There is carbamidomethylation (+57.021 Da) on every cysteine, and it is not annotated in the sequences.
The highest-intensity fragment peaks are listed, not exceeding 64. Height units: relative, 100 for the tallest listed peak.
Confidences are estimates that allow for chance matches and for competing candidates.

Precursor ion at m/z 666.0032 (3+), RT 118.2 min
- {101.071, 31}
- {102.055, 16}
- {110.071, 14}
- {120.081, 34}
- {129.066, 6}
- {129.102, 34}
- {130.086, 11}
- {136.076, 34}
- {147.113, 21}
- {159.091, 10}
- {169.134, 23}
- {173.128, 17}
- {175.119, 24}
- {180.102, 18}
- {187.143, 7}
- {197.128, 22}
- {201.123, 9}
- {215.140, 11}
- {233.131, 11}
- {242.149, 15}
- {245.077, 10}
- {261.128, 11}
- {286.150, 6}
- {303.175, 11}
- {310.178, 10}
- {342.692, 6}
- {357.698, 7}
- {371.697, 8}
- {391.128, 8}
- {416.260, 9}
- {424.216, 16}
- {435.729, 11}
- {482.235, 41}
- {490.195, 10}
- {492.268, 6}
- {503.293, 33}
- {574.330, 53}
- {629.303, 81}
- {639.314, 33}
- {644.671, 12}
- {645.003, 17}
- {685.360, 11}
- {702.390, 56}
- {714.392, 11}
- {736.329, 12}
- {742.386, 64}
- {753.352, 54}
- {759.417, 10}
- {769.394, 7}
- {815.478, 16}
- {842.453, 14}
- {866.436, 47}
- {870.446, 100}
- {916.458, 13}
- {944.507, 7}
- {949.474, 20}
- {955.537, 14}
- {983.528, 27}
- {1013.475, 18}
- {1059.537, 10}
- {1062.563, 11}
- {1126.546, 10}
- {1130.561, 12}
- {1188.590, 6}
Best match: [Gln->pyro-Glu]-QRVDFLQLM[Oxidation]INSQNYK (99%)
Modifications: cyclisation to pyroglutamate on the N-terminus and oxidation on M9 | Theoretical neutral mass: 1994.9884 Da | Mass error: -0.3 ppm | Bond coverage: 11 of 15 | Protein's organism: Mus musculus | Neutral mass: 1994.988 Da | Stretches of unproven order: Q1-D4, S12-Q13
Labelled peaks:
- {101.071, 31} <Q immonium>
- {102.055, 16} <?>
- {110.071, 14} <?>
- {120.081, 34} <F immonium>
- {129.066, 6} <?>
- {129.102, 34} <y_1-H2O>
- {130.086, 11} <y_1-NH3>
- {136.076, 34} <Y immonium>
- {147.113, 21} <y_1>
- {159.091, 10} <?>
- {169.134, 23} <?>
- {173.128, 17} <?>
- {175.119, 24} <?>
- {180.102, 18} <?>
- {187.143, 7} <?>
- {197.128, 22} <?>
- {201.123, 9} <?>
- {215.140, 11} <?>
- {233.131, 11} <int. LM[Oxidation]-CO>
- {242.149, 15} <int. LQ>
- {245.077, 10} <?>
- {261.128, 11} <int. LM[Oxidation]>
- {286.150, 6} <?>
- {303.175, 11} <?>
- {310.178, 10} <y_2>
- {342.692, 6} <?>
- {357.698, 7} <?>
- {371.697, 8} <b_6²⁺>
- {391.128, 8} <?>
- {416.260, 9} <?>
- {424.216, 16} <y_3>
- {435.729, 11} <b_7²⁺>
- {482.235, 41} <b_4>
- {490.195, 10} <?>
- {492.268, 6} <b_8²⁺>
- {503.293, 33} <?>
- {574.330, 53} <?>
- {629.303, 81} <b_5>
- {639.314, 33} <y_5>
- {644.671, 12} <p-CH4SO³⁺>
- {645.003, 17} <p-CH4SO³⁺+i>
- {685.360, 11} <?>
- {702.390, 56} <?>
- {714.392, 11} <a_6>
- {736.329, 12} <y_6-NH3>
- {742.386, 64} <b_6>
- {753.352, 54} <y_6>
- {759.417, 10} <?>
- {769.394, 7} <?>
- {815.478, 16} <?>
- {842.453, 14} <a_7>
- {866.436, 47} <y_7>
- {870.446, 100} <b_7>
- {916.458, 13} <?>
- {944.507, 7} <?>
- {949.474, 20} <y_8-CH4SO>
- {955.537, 14} <a_8>
- {983.528, 27} <b_8>
- {1013.475, 18} <y_8>
- {1059.537, 10} <?>
- {1062.563, 11} <y_9-CH4SO>
- {1126.546, 10} <y_9>
- {1130.561, 12} <b_9>
- {1188.590, 6} <?>

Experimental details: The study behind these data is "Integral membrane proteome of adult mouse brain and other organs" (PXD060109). Origin (species): Mus musculus. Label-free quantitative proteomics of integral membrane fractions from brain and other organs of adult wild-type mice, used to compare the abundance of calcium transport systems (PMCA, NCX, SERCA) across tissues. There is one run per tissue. Sample conditions: genotype: wild type; material: intestine; extract: integral membrane fraction (carbonate-extracted); time: adult. Cleavage enzyme: trypsin.